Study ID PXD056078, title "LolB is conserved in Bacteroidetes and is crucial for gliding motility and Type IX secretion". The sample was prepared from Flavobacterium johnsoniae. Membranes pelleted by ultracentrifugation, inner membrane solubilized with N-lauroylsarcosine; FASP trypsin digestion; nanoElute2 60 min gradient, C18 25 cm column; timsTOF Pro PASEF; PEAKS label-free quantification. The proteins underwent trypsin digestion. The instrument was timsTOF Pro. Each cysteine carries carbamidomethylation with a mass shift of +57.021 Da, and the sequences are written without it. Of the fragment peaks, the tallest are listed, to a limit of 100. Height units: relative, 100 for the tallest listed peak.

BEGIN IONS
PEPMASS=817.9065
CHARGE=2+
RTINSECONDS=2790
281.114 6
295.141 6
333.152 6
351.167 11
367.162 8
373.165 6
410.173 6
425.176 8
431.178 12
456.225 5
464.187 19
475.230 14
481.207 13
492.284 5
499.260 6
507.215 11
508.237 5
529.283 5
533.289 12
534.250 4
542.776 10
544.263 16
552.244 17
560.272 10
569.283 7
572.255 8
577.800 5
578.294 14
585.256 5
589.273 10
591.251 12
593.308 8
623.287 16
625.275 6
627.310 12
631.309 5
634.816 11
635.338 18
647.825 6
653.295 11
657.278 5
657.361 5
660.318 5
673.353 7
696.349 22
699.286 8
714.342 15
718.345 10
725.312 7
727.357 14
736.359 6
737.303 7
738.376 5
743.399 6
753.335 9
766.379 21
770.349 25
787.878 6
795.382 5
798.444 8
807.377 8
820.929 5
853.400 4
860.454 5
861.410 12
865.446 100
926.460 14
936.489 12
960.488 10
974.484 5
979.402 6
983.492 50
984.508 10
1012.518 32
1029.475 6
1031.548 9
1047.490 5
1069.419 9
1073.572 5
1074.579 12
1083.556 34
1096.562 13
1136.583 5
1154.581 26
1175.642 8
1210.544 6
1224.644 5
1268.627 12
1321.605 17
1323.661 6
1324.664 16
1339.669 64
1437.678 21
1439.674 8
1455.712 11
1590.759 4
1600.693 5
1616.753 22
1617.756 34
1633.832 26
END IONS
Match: FFDDKLVFAANANY 90%
Modifications: none; Elemental formula: C78H107N17O22; Calculated monoisotopic mass: 1633.7777 Da; Mass error: +12.7 ppm; Explained intensity: 35%; Cleavages seen: 11 of 13; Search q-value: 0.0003; Protein match: TonB-linked outer membrane protein, SusC/RagA family (SAMN05444388_10228, A0A1M5IBV6); Species: Flavobacterium johnsoniae; Observed mass: 1633.798 Da; Peptide ends: one end was not made by the enzyme; Residues whose order the peaks leave open: D4-K5
Explained peaks:
367.162	y3
481.207	y4
552.244	y5
623.287	y6
770.349	y7
295.141	b2
410.173	b3
653.295	b5
766.379	b6
865.446	b7
1012.518	b8
1083.556	b9
1154.581	b10
577.800	b10++
1268.627	b11
634.816	b11++
1339.669	b12
727.357	b13++
1136.583	b10-H2O
569.283	b10-NH3++